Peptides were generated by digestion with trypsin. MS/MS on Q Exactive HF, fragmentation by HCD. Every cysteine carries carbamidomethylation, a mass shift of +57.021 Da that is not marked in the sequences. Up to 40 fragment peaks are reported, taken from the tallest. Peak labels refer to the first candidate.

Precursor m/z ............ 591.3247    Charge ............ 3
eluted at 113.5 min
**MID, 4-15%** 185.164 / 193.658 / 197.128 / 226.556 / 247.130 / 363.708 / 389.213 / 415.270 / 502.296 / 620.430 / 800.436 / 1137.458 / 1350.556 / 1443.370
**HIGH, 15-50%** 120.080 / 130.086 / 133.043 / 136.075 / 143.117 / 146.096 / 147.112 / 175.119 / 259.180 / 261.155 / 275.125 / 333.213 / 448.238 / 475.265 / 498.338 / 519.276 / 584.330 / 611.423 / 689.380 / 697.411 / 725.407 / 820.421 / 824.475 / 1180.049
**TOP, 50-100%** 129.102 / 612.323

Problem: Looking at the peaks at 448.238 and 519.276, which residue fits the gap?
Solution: Measured gap 71.038 versus residue mass 71.037: a match to alanine (A).

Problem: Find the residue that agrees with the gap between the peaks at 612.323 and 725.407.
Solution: The spacing comes out at 113.084. That corresponds to leucine or isoleucine (L/I), residue mass 113.084.

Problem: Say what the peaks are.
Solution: y1+ +K at 147.112, y3+ +SV at 333.213, y4+ +D at 448.238, y5+ +A at 519.276, y7+ +GL at 689.380, y8+ +M at 820.421, b4+ at 475.265, b5+ +H at 612.323, b6+ +L at 725.407, b7+ +V at 824.475, y1-H2O+ at 129.102, y1-NH3+ at 130.086, a2+ at 197.128, a5+ at 584.330, a6+ at 697.411, int HH-CO at 247.130, int HH at 275.125

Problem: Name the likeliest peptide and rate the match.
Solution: [Gln->pyro-Glu]-QIIHHLVQMGLADSVK
How sure: 99%

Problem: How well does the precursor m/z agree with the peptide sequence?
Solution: Using the theoretical m/z of 591.3223, one obtains an error of +4.1 ppm.